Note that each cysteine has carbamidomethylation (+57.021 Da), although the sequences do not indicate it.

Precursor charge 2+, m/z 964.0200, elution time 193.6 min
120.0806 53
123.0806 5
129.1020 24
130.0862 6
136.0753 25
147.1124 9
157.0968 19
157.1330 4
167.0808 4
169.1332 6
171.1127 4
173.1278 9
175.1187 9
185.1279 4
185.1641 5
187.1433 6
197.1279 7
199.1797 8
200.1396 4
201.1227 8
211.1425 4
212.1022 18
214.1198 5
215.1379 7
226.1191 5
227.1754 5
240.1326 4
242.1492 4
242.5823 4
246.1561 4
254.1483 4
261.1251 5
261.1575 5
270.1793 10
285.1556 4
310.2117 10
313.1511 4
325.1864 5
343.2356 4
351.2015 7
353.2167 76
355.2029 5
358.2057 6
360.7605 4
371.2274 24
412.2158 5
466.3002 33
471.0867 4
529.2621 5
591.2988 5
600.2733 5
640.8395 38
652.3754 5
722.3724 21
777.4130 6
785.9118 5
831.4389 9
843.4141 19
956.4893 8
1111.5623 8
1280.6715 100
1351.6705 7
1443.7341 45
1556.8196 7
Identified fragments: 175.1187: y1 +R; 246.1561: y2 +A; 843.4141: y7; 956.4893: y8 +L; 1280.6715: y11 +PQV; 640.8395: y11++; 1443.7341: y12 +Y; 722.3724: y12++; 1556.8196: y13 +I; 157.0968: b1 +(carb)-I; 270.1793: b2 +L; 371.2274: b3 +T; 353.2167: b3-H2O; 466.3002: b4-H2O; 129.1020: a1; 343.2356: a3; 173.1278: int. SL-CO; 187.1433: int. LT-CO; 197.1279: int. LT-H2O; 201.1227: int. SL; 215.1379: int. LT; 226.1191: int. PQ; 325.1864: int. PQV; 136.0753: Y immonium
Best match: (carb)-ILTIYPQVLHSLMEAR, probability 99%
Modified residues: carbamylation on the N-terminus
Formula: C87H143N23O24S
Calculated monoisotopic mass: 1926.0397 Da
Mass error: -7.4 ppm
Explained intensity: 65%
Bonds covered: 9 of 15
From protein: E3 ubiquitin-protein ligase RNF213 (RNF213, Q63HN8)
Order taken from the database: P6-V8, H10-E14

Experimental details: The sample comes from Homo sapiens. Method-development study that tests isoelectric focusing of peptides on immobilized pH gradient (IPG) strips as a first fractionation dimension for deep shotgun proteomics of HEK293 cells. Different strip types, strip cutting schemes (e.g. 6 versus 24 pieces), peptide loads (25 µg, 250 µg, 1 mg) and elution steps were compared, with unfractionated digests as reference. Sample conditions: run type: fraction series; strain: HEK293; material: cells; dose: 1 mg peptide; fraction: 03. Digestion enzyme: trypsin. How were the ions fragmented? By HCD.